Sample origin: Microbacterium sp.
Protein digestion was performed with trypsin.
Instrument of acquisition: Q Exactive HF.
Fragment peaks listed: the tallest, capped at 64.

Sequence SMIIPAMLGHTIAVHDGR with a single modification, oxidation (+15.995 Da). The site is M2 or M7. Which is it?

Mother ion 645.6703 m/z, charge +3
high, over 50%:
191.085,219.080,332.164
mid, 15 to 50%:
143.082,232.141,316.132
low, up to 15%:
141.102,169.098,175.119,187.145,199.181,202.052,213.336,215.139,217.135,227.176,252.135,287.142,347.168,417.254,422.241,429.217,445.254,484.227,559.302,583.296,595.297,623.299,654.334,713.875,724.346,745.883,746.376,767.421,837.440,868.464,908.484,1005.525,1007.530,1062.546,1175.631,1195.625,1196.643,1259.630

For b2 at 219.080, b3 at 332.164 and y14²⁺ at 745.883, M7 gives a match and placement on M2 gives none. The site is M7: SMIIPAM(ox)LGHTIAVHDGR.

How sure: secure, 99%
Peak identities: 175.119 is y1; 232.141 is y2; 347.168 is y3; 484.227 is y4; 583.296 is y5; 654.334 is y6; 767.421 is y7; 868.464 is y8; 1005.525 is y9; 1062.546 is y10; 1175.631 is y11; 745.883 is y14²⁺; 219.080 is b2; 332.164 is b3; 445.254 is b4; 191.085 is a2; 417.254 is a4; 141.102 is PA-CO internal; 169.098 is PA internal; 187.145 is TI-CO internal; 199.181 is II-CO internal; 215.139 is TI internal; 227.176 is II internal; 316.132 is PAM(ox) internal; 429.217 is IPAM(ox) internal; 623.299 is PAM(ox)LGH internal